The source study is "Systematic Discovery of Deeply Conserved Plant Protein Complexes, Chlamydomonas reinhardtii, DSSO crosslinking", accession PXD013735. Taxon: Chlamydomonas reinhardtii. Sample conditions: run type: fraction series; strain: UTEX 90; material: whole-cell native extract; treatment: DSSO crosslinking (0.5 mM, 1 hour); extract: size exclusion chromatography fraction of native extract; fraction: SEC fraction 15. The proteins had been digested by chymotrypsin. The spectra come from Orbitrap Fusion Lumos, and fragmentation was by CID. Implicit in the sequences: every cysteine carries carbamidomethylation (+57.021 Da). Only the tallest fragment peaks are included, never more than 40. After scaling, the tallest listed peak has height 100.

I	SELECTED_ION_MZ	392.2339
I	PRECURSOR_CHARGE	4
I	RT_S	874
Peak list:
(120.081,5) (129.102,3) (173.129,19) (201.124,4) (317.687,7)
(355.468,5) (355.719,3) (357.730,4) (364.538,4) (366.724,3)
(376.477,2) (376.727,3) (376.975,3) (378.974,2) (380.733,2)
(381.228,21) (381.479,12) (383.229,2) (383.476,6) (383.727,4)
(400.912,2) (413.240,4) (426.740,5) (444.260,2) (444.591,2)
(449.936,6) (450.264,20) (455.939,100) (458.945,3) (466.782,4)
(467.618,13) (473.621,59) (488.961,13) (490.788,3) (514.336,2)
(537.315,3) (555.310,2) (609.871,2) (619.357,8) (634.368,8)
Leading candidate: TVKKEKAFPSRKF - 99%
Modified residues: none | Formula: C73H120N20O18 | Matched intensity: 55% | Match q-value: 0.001 | Protein match: Uncharacterized protein (CHLRE_14g617900v5, A8HNX3) | Location: 114-126 | Neutral mass: 1564.906 Da | Peptide ends: one end was not made by the enzyme | Order not shown by the fragments: A7-F8, S10-K12
Peak identities: 120.08 immonium F | 173.13 a2 | 201.12 b2 | 317.69 y5(2+) | 357.73 b6(2+) | 413.24 y10(3+) | 426.74 y7(2+) | 444.26 internal-KAFP | 455.94 y11(3+) | 466.78 b8(2+) | 467.62 b12(3+) | 488.96 y12(3+) | 490.79 y8(2+) | 514.34 internal-KKEK | 537.32 y4 | 555.31 y9(2+) | 619.36 y10(2+) | 634.37 y5